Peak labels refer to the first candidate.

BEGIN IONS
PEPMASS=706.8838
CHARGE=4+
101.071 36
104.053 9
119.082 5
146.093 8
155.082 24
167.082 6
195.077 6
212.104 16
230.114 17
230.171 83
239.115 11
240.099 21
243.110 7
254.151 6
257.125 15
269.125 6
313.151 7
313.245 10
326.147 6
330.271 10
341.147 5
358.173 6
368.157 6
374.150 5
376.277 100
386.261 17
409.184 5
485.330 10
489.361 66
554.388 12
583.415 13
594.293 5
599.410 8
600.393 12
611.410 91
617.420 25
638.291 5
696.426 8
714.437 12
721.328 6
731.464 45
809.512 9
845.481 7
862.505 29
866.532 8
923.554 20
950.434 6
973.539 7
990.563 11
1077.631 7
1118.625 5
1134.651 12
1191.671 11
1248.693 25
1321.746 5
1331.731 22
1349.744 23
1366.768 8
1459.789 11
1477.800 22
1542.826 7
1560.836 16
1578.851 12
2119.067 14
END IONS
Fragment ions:
| m/z | ion |
|---|---|
| 376.277 | y1 +K[+229.1629] |
| 489.361 | y2 +L |
| 617.420 | y3 +Q |
| 731.464 | y4 +N |
| 862.505 | y5 +M |
| 990.563 | y6 +Q |
| 1118.625 | y7 +Q |
| 155.082 | b2 +GP |
| 254.151 | b3 +V |
| 611.410 | b4 +K[+229.1629] |
| 809.512 | b6 +PT |
| 866.532 | b7 +G |
| 923.554 | b8 +G |
| 1077.631 | b10 +PG |
| 1134.651 | b11 +G |
| 1191.671 | b12 +G |
| 1248.693 | b13 +G |
| 1349.744 | b14 +T |
| 1477.800 | b15 +Q |
| 1578.851 | b16 +T |
| 599.410 | y3-H2O |
| 600.393 | y3-NH3 |
| 714.437 | y4-NH3 |
| 845.481 | y5-NH3 |
| 973.539 | y6-NH3 |
| 1331.731 | b14-H2O |
| 1459.789 | b15-H2O |
| 1560.836 | b16-H2O |
| 583.415 | a4 |
| 1321.746 | a14 |
| 212.104 | internal GGP |
| 230.114 | internal TQ |
| 243.110 | internal NQ |
| 257.125 | internal QQ |
| 269.125 | internal GGPG |
| 313.151 | internal PTGG |
| 326.147 | internal PGGGG |
| 358.173 | internal QTQ |
| 374.150 | internal QMN |
| 554.388 | internal PVK[+229.1629] |
| 101.071 | immonium Q |
| 104.053 | immonium M |
| 230.171 | whole tag |
Proposed peptides:
1. GPVK[+229.1629]PTGGPGGGGTQTQQQMNQLK[+229.1629] (0.99)
Backbone bonds with an ion: 20 of 23 | From protein: Probable ATP-dependent RNA helicase DDX6 (DDX6, P26196) | Position in protein: 23-46 | Neutral mass: 2823.506 Da

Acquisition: The biological source of the sample is Homo sapiens. Experimental condition: strain: iPSC line with NKX2-1 GFP and SFTPC tdTomato reporters; material: iPSC-derived alveolar epithelial type 2 cells; genotype: doxycycline-inducible KRAS G12D in AAVS1; extract: whole proteome; tmt mix: doxycycline vs vehicle. Enzyme used for proteolysis: trypsin. The instrument in this experiment was Q Exactive HF-X. The software merged each recognised isotope cluster into one peak at charge 1.